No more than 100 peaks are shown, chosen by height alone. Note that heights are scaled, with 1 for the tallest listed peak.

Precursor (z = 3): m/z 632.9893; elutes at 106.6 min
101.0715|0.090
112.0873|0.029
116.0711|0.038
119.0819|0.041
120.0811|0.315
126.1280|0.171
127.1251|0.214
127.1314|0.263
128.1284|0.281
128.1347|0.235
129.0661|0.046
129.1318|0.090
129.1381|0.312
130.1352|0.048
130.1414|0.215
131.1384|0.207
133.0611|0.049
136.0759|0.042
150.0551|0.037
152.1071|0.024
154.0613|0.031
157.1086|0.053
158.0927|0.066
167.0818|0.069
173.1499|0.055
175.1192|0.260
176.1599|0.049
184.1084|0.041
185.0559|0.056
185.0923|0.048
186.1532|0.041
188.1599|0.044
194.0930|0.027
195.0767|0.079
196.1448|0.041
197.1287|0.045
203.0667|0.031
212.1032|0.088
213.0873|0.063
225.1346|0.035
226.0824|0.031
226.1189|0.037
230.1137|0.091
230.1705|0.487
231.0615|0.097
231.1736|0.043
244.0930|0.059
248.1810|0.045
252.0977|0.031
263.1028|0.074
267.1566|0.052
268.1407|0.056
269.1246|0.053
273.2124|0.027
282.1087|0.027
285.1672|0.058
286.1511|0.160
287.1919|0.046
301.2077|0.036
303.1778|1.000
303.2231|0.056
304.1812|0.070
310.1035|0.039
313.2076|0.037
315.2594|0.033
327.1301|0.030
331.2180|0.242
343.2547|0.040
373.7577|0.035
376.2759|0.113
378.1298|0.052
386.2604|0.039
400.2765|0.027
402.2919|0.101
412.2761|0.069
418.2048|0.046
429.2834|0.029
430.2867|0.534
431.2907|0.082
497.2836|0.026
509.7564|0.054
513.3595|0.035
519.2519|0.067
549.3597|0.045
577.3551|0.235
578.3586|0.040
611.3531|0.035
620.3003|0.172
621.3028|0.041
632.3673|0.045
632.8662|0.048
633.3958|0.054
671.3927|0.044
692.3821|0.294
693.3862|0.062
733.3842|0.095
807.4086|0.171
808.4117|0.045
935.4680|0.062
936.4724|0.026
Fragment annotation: 175.1192 [y1 +R] | 303.1778 [y2 +Q] | 418.2048 [y3 +D] | 519.2519 [y4 +T] | 620.3003 [y5 +T] | 733.3842 [y6 +L] | 331.2180 [b1 +[TMT6plex]-T] | 430.2867 [b2 +V] | 577.3551 [b3 +F] | 692.3821 [b4 +D] | 807.4086 [b5 +D] | 935.4680 [b6 +Q] | 157.1086 [y1-H2O] | 158.0927 [y1-NH3] | 285.1672 [y2-H2O] | 286.1511 [y2-NH3] | 412.2761 [b2-H2O] | 303.2231 [a1] | 402.2919 [a2] | 549.3597 [a3] | 203.0667 [int. DD-CO] | 212.1032 [int. QT-H2O] | 230.1137 [int. QT] | 231.0615 [int. DD] | 244.0930 [int. DQ] | 263.1028 [int. FD] | 378.1298 [int. FDD] | 101.0715 [imm. Q] | 112.0873 [imm. R-NH3] | 120.0811 [imm. F] | 230.1705 [cleaved tag] | 126.1280 [reporter] | 127.1251 [reporter] | 127.1314 [reporter] | 128.1284 [reporter] | 128.1347 [reporter] | 129.1318 [reporter] | 129.1381 [reporter] | 130.1352 [reporter] | 130.1414 [reporter] | 131.1384 [reporter] | 231.1736 [cleaved tag 13C] | 304.1812 [y2 13C] | 431.2907 [b2 13C] | 578.3586 [b3 13C] | 621.3028 [y5 13C] | 693.3862 [b4 13C] | 808.4117 [b5 13C] | 936.4724 [b6 13C]
ID: [TMT6plex]-TVFDDQTQLTTDQR
Conf.: 99%
Could also be: none close
Modifications: a TMT 6/10/11-plex tag on the N-terminus | Precursor mass error: +1.7 ppm | Order not fixed by the main ion series: T7-Q8

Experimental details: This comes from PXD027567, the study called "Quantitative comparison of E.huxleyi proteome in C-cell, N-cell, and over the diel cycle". The sample originates from Emiliania huxleyi. Peptides were produced with trypsin as the protease. Data were collected with HCD fragmentation on Q Exactive HF.